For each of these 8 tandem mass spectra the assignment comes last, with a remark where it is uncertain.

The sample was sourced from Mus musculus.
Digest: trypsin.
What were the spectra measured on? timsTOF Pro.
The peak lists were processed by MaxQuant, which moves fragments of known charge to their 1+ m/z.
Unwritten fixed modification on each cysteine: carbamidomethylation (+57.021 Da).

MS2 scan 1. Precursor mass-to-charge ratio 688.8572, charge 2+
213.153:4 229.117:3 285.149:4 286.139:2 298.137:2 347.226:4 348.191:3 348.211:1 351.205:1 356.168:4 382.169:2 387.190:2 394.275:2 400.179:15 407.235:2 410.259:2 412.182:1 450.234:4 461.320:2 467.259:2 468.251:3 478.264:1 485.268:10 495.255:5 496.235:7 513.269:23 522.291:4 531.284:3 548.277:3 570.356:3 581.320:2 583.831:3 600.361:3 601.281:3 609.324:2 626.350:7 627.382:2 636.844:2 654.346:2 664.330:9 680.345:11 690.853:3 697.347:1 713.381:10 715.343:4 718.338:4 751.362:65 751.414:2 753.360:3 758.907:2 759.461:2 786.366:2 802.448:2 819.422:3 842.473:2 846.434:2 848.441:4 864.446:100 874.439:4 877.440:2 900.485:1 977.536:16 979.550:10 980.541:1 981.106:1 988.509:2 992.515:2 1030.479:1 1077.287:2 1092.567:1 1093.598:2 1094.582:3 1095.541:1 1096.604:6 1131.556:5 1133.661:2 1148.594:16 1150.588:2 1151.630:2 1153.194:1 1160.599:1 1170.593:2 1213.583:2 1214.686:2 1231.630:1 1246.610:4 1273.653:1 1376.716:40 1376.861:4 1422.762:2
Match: DIGNIISDAMK[Lactyl]K
Conf.: 0.90
Other candidates: none found
Neutral mass: 1375.700 Da
Fragment annotation: y_2 347.23, y_3 478.26, y_5 664.33, y_6 751.36, y_7 864.45, y_8 977.54, y_10 1148.59, b_2 229.12, b_3 286.14, b_4 400.18, b_5 513.27, b_6 626.35, b_7 713.38, b_10 1030.48, y_7-H2O 846.43, y_10-NH3 1131.56, b_4-H2O 382.17, b_5-H2O 495.26, b_5-NH3 496.24, b_6-NH3 609.32, b_11-NH3 1213.58, a_5 485.27, parent-NH3++ 680.35

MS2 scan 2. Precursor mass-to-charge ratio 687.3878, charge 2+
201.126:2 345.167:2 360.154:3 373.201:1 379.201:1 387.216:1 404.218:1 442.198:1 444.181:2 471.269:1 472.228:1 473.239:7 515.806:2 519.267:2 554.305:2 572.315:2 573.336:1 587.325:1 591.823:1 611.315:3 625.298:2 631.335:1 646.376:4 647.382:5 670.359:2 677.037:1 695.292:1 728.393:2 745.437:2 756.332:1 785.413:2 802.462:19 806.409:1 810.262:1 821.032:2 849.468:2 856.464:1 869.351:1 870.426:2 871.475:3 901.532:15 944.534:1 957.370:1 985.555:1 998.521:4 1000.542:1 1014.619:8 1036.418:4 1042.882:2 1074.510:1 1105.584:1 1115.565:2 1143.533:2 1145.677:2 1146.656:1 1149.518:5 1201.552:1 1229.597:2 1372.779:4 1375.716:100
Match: EVMIVGVGEK[Lactyl]IK
Conf.: 0.65
Other candidates: EVMIVGVGEKIK[Lactyl] (0.10)
Localization is not certain.
Neutral mass: 1372.761 Da
Fragment annotation for the leading candidate: y_5 646.38, y_6 745.44, y_7 802.46, y_8 901.53, y_9 1014.62, y_10 1145.68, y_10++ 573.34, b_3 360.15, b_4 473.24, b_5 572.32, b_7 728.39, b_8 785.41, b_5-H2O 554.31, b_6-H2O 611.32, a_2 201.13

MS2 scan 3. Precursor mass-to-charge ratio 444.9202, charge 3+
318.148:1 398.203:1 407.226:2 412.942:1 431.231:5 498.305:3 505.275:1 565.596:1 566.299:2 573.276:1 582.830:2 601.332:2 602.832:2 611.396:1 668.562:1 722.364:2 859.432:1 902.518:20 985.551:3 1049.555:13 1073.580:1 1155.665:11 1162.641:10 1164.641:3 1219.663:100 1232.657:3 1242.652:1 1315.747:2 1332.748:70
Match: IGIM[Oxidation]PGHIHK[hydroxyisobutyryl]K
Conf.: 0.85
Other candidates: none found
Neutral mass: 1331.739 Da
Fragment annotation: y_3 498.31, y_4 611.40, y_7 902.52, y_8 1049.56, y_9 1162.64, y_10 1219.66, y_10+++ 407.23, b_4 431.23, b_7 722.36, y_10-CH4SO 1155.67, parent 1332.75, GIM[Oxidation] internal 318.15

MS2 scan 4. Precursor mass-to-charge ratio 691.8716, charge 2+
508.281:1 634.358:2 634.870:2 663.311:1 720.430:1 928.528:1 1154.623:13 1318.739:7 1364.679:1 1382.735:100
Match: DLPEHAVLK[hydroxyisobutyryl]M[Oxidation]K
Conf.: 0.85
Other candidates: DLPEHAVLKM[Oxidation]K[hydroxyisobutyryl] (0.05)
Localization is not certain.
Neutral mass: 1381.729 Da
Fragment annotation for the leading candidate: y_3 508.28, y_5 720.43, y_7 928.53, y_9 1154.62, y_10++ 634.36, b_6 663.31, parent 1382.74

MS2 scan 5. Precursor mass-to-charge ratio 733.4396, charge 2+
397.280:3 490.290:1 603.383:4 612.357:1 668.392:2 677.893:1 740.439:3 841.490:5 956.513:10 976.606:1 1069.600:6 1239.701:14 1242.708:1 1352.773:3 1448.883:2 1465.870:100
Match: ILGLLDTHLK[hydroxyisobutyryl]TR
Conf.: 0.85
Other candidates: none found
Neutral mass: 1464.865 Da
Fragment annotation: y_3 490.29, y_4 603.38, y_5 740.44, y_6 841.49, y_7 956.51, y_8 1069.60, y_10 1239.70, y_11 1352.77, b_4 397.28, y_11-NH3++ 668.39, parent 1465.87

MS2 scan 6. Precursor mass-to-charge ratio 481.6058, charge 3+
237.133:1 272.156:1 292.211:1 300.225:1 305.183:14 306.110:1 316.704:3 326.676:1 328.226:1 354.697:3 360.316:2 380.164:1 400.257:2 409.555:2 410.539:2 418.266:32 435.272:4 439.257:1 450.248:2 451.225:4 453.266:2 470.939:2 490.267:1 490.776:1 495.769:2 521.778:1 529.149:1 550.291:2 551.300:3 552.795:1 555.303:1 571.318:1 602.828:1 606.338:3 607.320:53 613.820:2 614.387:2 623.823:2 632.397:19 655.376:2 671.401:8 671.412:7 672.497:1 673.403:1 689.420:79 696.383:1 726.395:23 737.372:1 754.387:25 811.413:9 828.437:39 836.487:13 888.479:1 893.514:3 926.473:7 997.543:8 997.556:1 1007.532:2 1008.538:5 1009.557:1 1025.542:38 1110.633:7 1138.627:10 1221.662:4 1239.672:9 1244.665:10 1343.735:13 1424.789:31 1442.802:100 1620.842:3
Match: VVHVN[Deamidated]GFGK[hydroxyisobutyryl]ITGK
Conf.: 0.90
Other candidates: none found
Neutral mass: 1441.796 Da
Fragment annotation: y_3 305.18, y_4 418.27, y_5 632.40, y_5++ 316.70, y_6 689.42, y_7 836.49, y_8 893.51, y_9 1008.54, y_11 1244.67, y_12 1343.74, b_4 435.27, b_6 607.32, b_7 754.39, b_8 811.41, b_9 1025.54, b_10 1138.63, b_11 1239.67, y_4-H2O 400.26, y_5-H2O 614.39, y_6-H2O 671.41, y_9-H2O++ 495.77, b_9-H2O 1007.53, b_11-H2O 1221.66, a_7 726.40, a_9 997.54, a_10 1110.63, parent 1442.80, VH internal 237.13, K[hydroxyisobutyryl]I internal 328.23

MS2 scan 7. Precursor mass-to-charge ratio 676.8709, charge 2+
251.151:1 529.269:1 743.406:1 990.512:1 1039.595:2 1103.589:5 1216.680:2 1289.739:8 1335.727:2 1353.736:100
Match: HLLVM[Oxidation]K[hydroxyisobutyryl]GAPER
Conf.: 0.40
Other candidates: none found
Neutral mass: 1351.727 Da
Fragment annotation: y_5 529.27, y_6 743.41, b_2 251.15

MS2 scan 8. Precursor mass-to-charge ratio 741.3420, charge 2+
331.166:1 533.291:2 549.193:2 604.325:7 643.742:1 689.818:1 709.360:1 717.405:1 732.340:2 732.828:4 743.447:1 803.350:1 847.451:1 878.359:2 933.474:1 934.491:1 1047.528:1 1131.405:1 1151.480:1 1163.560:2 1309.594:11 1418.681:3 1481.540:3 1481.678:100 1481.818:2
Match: TAM[Oxidation]DNSEIAGEK[Lactyl]K
Conf.: 0.85
Other candidates: none found
Neutral mass: 1480.669 Da
Fragment annotation: y_4 533.29, y_5 604.33, y_6 717.41, y_8 933.47, y_9 1047.53, y_11 1309.59, b_5 549.19, b_8 878.36, parent-H2O++ 732.34, parent-NH3++ 732.83, parent 1481.68